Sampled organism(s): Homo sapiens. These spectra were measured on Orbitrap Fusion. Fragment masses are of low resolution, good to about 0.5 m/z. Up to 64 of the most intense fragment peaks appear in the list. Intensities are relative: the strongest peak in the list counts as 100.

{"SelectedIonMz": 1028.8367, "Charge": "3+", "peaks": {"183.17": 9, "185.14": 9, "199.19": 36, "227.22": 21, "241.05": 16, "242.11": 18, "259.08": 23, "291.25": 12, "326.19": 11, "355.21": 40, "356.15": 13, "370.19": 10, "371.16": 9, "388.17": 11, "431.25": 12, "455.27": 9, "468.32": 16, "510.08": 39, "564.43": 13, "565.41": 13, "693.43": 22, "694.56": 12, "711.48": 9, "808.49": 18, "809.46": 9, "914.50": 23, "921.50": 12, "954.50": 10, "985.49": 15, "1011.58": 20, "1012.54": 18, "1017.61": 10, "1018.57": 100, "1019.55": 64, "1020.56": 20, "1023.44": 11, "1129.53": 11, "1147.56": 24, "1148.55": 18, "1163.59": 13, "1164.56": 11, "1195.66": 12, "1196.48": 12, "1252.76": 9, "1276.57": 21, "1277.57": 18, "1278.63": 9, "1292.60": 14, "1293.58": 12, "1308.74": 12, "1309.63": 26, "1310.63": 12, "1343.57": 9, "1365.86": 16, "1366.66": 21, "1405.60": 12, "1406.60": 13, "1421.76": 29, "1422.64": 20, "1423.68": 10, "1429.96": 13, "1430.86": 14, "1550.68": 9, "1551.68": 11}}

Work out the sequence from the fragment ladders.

The uncharged mass of the precursor at m/z 1028.8367 (3+) is 3083.488 Da.

Reading from the C-terminal end, the y series starts at water plus a proton (19.018):
y ion 291.25: +272.23 = a gap that this step does not resolve
y ion 564.43: +273.18 = a gap, perhaps C(+57.02) + L/I, or S + W
y ion 693.43: +129.00 = E
y ion 808.49: +115.06 = D
y ion 921.50: +113.01 = L/I
y ion 1018.57: +97.07 = P
y ion 1147.56: +128.99 = E
y ion 1276.57: +129.01 = E
y ion 1405.60: +129.03 = E
Delta mass, final y ion to intact peptide (MH+): 1678.90 = a gap that this step does not resolve

The b series is read from the N-terminus and starts from a proton (1.007):
b2 227.22: +226.21 = a gap, perhaps E + P, or L/I + L/I
b3 355.21: +127.99 = K/Q
b4 468.32: +113.11 = L/I
b ion 1163.59: +695.27 = a gap that this step does not resolve
b ion 1292.60: +129.01 = E
b ion 1421.76: +129.16 = E
b ion 1550.68: +128.92 = E

Joining the ladders at b 1550.68 and y 1405.60: 129.22 = E

Combined: [226.21 Da](K/Q)L[695.27 Da]EEEEEEEPLDE[273.18 Da][272.23 Da]. These steps give only the mass of each gap. L stands for leucine or isoleucine, which have the same mass.

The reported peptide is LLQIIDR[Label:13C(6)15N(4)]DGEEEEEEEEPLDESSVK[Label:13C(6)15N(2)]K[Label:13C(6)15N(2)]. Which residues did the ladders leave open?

226.21: LL, 226.168 by calculation
695.27: IDR[Label:13C(6)15N(4)]DGE, 695.311 by calculation
273.18: SSV, 273.132 by calculation
272.23: K[Label:13C(6)15N(2)]K[Label:13C(6)15N(2)], 272.218 by calculation
Its calculated mass is 3083.488 Da, and the precursor gives 3083.488.

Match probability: 99%
Marked peaks: y2 at 291.25; y5 at 564.43; y6 at 693.43; y7 at 808.49; y8 at 921.50; y9 at 1018.57; y9^2 at 510.08; y10 at 1147.56; y11 at 1276.57; y12 at 1405.60; y21^2 at 1252.76; y23^2 at 1365.86; y24^2 at 1429.96; b2 at 227.22; b3 at 355.21; b4 at 468.32; b10 at 1163.59; b11 at 1292.60; b12 at 1421.76; b12^2 at 711.48; b13 at 1550.68; a2 at 199.19; b9-17 or y17-17^2 at 1017.61; b3 isotope at 356.15; y6 isotope at 694.56; y7 isotope at 809.46; y9 isotope at 1019.55; y10 isotope at 1148.55; b10 isotope at 1164.56; y11 isotope at 1277.57; b11 isotope at 1293.58; y12 isotope at 1406.60; b12 isotope at 1422.64; b13 isotope at 1551.68